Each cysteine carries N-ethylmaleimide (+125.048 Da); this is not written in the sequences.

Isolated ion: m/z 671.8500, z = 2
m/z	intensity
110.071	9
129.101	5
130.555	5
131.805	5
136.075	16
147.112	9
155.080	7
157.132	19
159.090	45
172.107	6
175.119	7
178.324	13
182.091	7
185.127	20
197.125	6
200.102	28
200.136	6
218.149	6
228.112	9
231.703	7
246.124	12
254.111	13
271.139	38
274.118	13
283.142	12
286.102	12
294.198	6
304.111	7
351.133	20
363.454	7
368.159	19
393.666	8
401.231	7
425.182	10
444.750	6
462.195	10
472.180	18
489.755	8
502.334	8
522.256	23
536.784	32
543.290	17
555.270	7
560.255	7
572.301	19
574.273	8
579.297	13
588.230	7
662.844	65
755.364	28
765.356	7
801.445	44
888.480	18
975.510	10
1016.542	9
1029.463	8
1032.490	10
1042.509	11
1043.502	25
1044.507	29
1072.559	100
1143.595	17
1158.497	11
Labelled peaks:
a2	172.107
y1	175.119
b2-H2O	182.091
b2	200.102
b3-NH3	254.111
b3	271.139
y7++	401.231
y4	502.334
y10++	536.784
y11++	572.301
precursor-H2O++	662.844
y7	801.445
y8	888.480
y9	975.510
y10	1072.559
y11	1143.595
Best hit: QAAPSSPSDLLTR
Estimated confidence: 0.99
Monoisotopic mass: 1341.6888 Da
Error: -2.5 ppm
Matched intensity: 42%
Bonds covered: 7 of 12
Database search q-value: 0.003
Precursor neutral mass: 1341.685 Da
Specificity: one end was not made by the enzyme

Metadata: The study covers Yarrowia lipolytica and Rhodotorula toruloides. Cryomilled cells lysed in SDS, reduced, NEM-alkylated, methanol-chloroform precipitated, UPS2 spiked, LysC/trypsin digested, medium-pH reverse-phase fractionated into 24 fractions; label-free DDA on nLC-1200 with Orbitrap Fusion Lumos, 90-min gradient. The sample: strain: IFO0880; material: cells; method: label-free data-dependent acquisition, Orbitrap Fusion Lumos. Peptides were produced with trypsin as the protease. Fragmentation method: HCD.